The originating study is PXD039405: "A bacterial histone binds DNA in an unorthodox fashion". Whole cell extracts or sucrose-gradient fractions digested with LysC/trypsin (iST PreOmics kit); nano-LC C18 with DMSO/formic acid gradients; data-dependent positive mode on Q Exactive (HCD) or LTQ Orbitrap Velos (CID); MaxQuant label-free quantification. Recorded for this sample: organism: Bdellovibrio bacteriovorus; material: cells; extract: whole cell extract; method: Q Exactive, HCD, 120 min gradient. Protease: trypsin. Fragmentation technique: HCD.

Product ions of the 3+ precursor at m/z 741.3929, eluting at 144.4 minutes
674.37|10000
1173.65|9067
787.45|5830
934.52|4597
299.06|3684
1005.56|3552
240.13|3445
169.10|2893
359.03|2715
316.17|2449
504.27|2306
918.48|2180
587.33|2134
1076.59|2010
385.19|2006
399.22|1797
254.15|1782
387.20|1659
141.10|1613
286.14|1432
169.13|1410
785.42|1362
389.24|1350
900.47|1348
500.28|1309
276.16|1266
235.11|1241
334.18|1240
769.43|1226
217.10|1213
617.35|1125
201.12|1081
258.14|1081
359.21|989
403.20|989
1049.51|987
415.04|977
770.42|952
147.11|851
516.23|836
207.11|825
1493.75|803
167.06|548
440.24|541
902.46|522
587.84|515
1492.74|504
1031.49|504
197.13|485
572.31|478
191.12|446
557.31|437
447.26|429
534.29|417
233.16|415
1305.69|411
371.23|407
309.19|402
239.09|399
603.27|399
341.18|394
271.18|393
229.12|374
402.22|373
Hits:
1) FSVLSPVGMMPAAFLGLDLEK 0.99
Mods: none
Precursor mass error: +1.9 ppm
Cleavages seen: 16 of 20
Stretches of unproven order: F1-S2, P6-V7, G8-M9, F14-L15
Fragment matches:
674.37|10000 y6
1173.65|9067 y11
787.45|5830 ?
934.52|4597 y8
299.06|3684 ?
1005.56|3552 y9
240.13|3445 internal PAA
169.10|2893 internal PA
359.03|2715 ?
316.17|2449 b3-18
504.27|2306 y4
918.48|2180 b9
587.33|2134 y11^2+
1076.59|2010 y10
385.19|2006 internal PVGM
399.22|1797 internal LGLD
254.15|1782 internal PVG
387.20|1659 internal PAAF
141.10|1613 internal PA-28
286.14|1432 internal GLD
169.13|1410 internal PV-28
785.42|1362 ?
389.24|1350 y3
900.47|1348 b9-18
500.28|1309 ?
276.16|1266 y2
235.11|1241 b2
334.18|1240 b3
769.43|1226 b8-18
217.10|1213 b2-18
617.35|1125 y5
201.12|1081 internal LS
258.14|1081 y2-18
359.21|989 ?
403.20|989 ?
1049.51|987 b10
415.04|977 ?
770.42|952 y7-17
147.11|851 y1
516.23|836 ?
207.11|825 a2
1493.75|803 y14 isotope
167.06|548 ?
440.24|541 ?
902.46|522 ?
587.84|515 ?
1492.74|504 y14
1031.49|504 b10-18
197.13|485 internal PV
572.31|478 ?
191.12|446 ?
557.31|437 internal PAAFLG
447.26|429 b4
534.29|417 b5
233.16|415 ?
1305.69|411 ?
371.23|407 y3-18
309.19|402 ?
239.09|399 ?
603.27|399 ?
341.18|394 ?
271.18|393 ?
229.12|374 internal LD
402.22|373 ?